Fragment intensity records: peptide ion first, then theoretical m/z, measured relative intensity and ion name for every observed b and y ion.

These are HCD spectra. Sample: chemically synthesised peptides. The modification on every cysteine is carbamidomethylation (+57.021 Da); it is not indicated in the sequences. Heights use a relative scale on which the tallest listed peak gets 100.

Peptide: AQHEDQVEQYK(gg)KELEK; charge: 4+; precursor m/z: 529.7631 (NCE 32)
147.11 | 36 (y1),
200.10 | 11 (b2),
276.16 | 16 (y2),
291.12 | 10 (b5^2),
337.16 | 18 (b3),
355.15 | 7 (b6^2),
389.24 | 18 (y3),
466.20 | 9 (b4),
518.28 | 19 (y4),
526.29 | 39 (y7^2),
581.23 | 38 (b5),
590.32 | 30 (y8^2),
639.65 | 18 (y14^3),
654.84 | 84 (y9^2),
704.38 | 44 (y10^2),
709.29 | 100 (b6),
808.36 | 25 (b7),
888.51 | 22 (y6),
1051.58 | 18 (y7)

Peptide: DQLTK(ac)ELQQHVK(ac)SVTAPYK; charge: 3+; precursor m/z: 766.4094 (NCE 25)
147.11 | 3 (y1),
244.09 | 76 (b2),
357.18 | 21 (b3),
407.23 | 16 (y3),
458.22 | 10 (b4),
478.27 | 4 (y4),
579.31 | 4 (y5),
586.33 | 4 (y10^2),
628.33 | 4 (b5),
650.36 | 5 (y11^2),
714.39 | 13 (y12^2),
757.37 | 7 (b6),
765.41 | 7 (y7),
766.91 | 29 (b12^2),
770.93 | 27 (y13^2),
835.45 | 45 (y14^2),
870.46 | 3 (b7),
920.50 | 55 (y15^2),
935.52 | 6 (y8),
971.03 | 100 (y16^2),
1027.57 | 60 (y17^2),
1034.59 | 4 (y9),
1171.65 | 3 (y10),
1299.71 | 2 (y11)

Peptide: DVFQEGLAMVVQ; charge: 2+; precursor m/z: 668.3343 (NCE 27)
147.08 | 100 (y1),
215.10 | 8 (b2),
246.14 | 68 (y2),
345.21 | 7 (y3),
362.17 | 5 (b3),
476.25 | 8 (y4),
490.23 | 5 (b4),
547.29 | 8 (y5),
619.27 | 7 (b5),
660.37 | 2 (y6),
676.29 | 6 (b6),
717.40 | 3 (y7),
789.38 | 13 (b7),
846.44 | 3 (y8),
860.41 | 29 (b8),
991.46 | 25 (b9),
1090.52 | 19 (b10),
1189.59 | 4 (b11)

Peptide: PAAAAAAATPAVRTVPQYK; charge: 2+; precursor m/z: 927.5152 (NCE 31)
169.10 | 14 (b2),
240.13 | 53 (b3),
310.18 | 11 (y2),
311.17 | 64 (b4),
382.21 | 63 (b5),
453.25 | 64 (b6),
524.28 | 56 (b7),
535.29 | 58 (y4),
595.32 | 25 (b8),
696.37 | 27 (b9),
1158.66 | 100 (y10),
1259.71 | 55 (y11),
1319.74 | 42 (b15),
1330.75 | 70 (y12),
1401.78 | 49 (y13),
1472.82 | 31 (y14)

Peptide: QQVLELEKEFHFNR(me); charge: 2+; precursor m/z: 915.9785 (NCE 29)
189.13 | 16 (y1),
257.12 | 69 (b2),
303.18 | 24 (y2),
356.19 | 34 (b3),
450.25 | 15 (y3),
469.28 | 10 (b4),
587.30 | 43 (y4),
598.32 | 13 (b5),
617.32 | 12 (y9^2),
681.84 | 32 (y10^2),
734.37 | 63 (y5),
738.39 | 30 (y11^2),
787.92 | 87 (y12^2),
851.95 | 12 (y13^2),
863.42 | 65 (y6),
991.51 | 74 (y7),
1097.58 | 9 (b9),
1120.55 | 100 (y8),
1233.64 | 84 (y9),
1362.68 | 76 (y10),
1475.76 | 67 (y11),
1574.83 | 34 (y12)

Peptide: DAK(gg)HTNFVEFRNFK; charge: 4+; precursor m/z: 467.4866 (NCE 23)
147.11 | 5 (y1),
187.07 | 16 (b2),
283.64 | 5 (b4^2),
334.16 | 3 (b5^2),
356.20 | 100 (y5^2),
391.18 | 5 (b6^2),
420.72 | 8 (y6^2),
429.21 | 8 (b3),
434.56 | 7 (y10^3),
464.72 | 8 (b7^2),
470.26 | 16 (y7^2),
480.25 | 16 (y11^3),
514.25 | 7 (b8^2),
543.79 | 23 (y8^2),
560.96 | 71 (y12^3),
574.28 | 5 (b13^3),
578.77 | 15 (b9^2),
584.64 | 18 (y13^3),
600.81 | 18 (y9^2),
651.34 | 29 (y10^2),
719.86 | 17 (y11^2),
787.38 | 5 (b12^2),
840.44 | 7 (y6)

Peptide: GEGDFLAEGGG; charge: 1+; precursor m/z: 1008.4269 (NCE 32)
133.06 | 19 (y2),
187.07 | 78 (b2),
190.08 | 44 (y3),
244.09 | 57 (b3),
319.12 | 40 (y4),
359.12 | 100 (b4),
390.16 | 34 (y5),
503.25 | 37 (y6),
506.19 | 99 (b5),
619.27 | 57 (b6),
690.31 | 48 (b7)

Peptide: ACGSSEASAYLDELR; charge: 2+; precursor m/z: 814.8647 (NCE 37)
175.12 | 53 (y1),
232.08 | 55 (b2),
288.20 | 46 (y2),
289.10 | 13 (b3),
417.25 | 61 (y3),
532.27 | 22 (y4),
645.36 | 27 (y5),
808.42 | 40 (y6),
879.46 | 43 (y7),
966.49 | 91 (y8),
1037.53 | 100 (y9),
1166.57 | 44 (y10),
1253.60 | 67 (y11),
1340.63 | 21 (y12),
1397.65 | 81 (y13)

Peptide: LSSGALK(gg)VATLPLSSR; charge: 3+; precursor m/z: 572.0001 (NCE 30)
175.12 | 3 (y1),
201.12 | 15 (b2),
262.15 | 2 (y2),
280.16 | 26 (y5^2),
336.71 | 2 (y6^2),
349.18 | 8 (y3),
416.21 | 5 (b5),
462.27 | 8 (y4),
521.80 | 2 (b10^2),
529.30 | 3 (b6),
559.32 | 100 (y5),
593.35 | 4 (y10^2),
649.89 | 1 (y11^2),
672.40 | 9 (y6),
757.44 | 6 (y14^2),
771.44 | 6 (b7),
773.45 | 22 (y7),
800.95 | 3 (y15^2),
844.49 | 19 (y8),
870.50 | 3 (b8),
941.54 | 2 (b9),
943.56 | 12 (y9),
1042.59 | 4 (b10)

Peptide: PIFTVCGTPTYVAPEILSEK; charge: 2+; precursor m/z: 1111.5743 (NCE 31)
147.11 | 5 (y1),
211.14 | 51 (b2),
276.16 | 2 (y2),
358.21 | 36 (b3),
363.19 | 20 (y3),
459.26 | 41 (b4),
476.27 | 22 (y4),
558.33 | 13 (b5),
589.36 | 13 (y5),
718.36 | 9 (b6),
775.38 | 4 (b7),
815.45 | 100 (y7),
876.43 | 11 (b8),
886.49 | 55 (y8),
985.56 | 22 (y9),
1148.62 | 10 (y10),
1249.67 | 3 (y11),
1346.72 | 82 (y12),
1407.70 | 2 (b13),
1447.77 | 5 (y13),
1504.79 | 21 (y14),
1664.82 | 19 (y15),
1763.89 | 5 (y16),
1864.94 | 2 (y17)